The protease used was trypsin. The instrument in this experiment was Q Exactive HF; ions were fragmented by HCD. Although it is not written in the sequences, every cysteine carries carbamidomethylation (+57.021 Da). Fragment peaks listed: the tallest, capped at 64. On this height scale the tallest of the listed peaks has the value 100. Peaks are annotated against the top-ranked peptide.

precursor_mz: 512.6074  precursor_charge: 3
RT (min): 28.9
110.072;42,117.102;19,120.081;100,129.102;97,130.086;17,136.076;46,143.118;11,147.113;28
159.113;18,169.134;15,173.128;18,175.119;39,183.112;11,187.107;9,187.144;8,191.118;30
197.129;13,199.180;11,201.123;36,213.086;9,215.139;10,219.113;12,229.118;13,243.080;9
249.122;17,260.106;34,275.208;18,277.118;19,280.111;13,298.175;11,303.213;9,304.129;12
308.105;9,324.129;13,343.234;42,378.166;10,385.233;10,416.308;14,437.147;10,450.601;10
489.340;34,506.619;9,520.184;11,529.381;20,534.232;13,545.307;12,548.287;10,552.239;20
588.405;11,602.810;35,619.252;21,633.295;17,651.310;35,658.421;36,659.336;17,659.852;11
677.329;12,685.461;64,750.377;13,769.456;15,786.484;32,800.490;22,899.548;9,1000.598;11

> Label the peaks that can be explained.
- 147.113: y1 +K
- 275.208: y2 +K
- 489.340: y4 +TI
- 588.405: y5 +V
- 685.461: y6 +P
- 343.234: y6^2
- 800.490: y7 +D
- 899.548: y8 +V
- 1000.598: y9 +T
- 260.106: b2 +VC
- 129.102: y1-18
- 130.086: y1-17
- 619.252: b5-18
- 298.175: int. PVT
- 378.166: int. FET
- 437.147: int. CFE
- 120.081: immonium F

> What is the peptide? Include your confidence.
VCFETVDPVTIKK [0.99]

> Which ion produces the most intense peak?
Identity of m/z 120.081: immonium F - the immonium ion of phenylalanine.

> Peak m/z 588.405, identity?
m/z 588.405 represents y5, namely the last 5 residues (VTIKK), charge 1+.

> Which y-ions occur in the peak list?
y1, y2, y4, y5, y6, y7, y8 and y9.

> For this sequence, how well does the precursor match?
The mass error is -4.0 ppm, as the calculated m/z is 512.6094.